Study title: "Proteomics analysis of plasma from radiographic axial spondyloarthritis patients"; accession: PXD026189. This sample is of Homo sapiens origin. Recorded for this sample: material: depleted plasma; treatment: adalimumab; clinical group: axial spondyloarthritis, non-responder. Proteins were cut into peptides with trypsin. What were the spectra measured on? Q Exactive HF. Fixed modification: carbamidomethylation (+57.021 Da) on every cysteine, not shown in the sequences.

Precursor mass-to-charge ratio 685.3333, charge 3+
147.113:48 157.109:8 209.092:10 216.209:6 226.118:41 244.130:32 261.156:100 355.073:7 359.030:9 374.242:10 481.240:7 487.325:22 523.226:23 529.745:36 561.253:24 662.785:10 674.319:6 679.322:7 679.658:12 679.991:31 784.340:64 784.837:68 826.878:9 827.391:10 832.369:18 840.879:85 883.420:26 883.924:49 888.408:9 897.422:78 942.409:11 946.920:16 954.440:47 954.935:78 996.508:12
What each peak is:
147.113  y1 +K
261.156  y2 +N
374.242  y3 +L
487.325  y4 +L
996.508  y8
529.745  b9++
784.340  b13++
840.879  b14++ +L
897.422  b15++ +L
954.440  b16++ +N
244.130  y2-NH3
832.369  b14-NH3++
679.658  parent-NH3+++
226.118  internal PQ
784.837  b13++ M+1
954.935  b16++ M+1
Suggested sequence: RPQGSTCRDHENELLNK 0.90
Elemental formula: C82H136N30O30S; Cleavages seen: 5 of 16; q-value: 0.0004; Protein: Complement C2 (C2, P06681); Protein positions: 594-610; Measured neutral mass: 2052.978 Da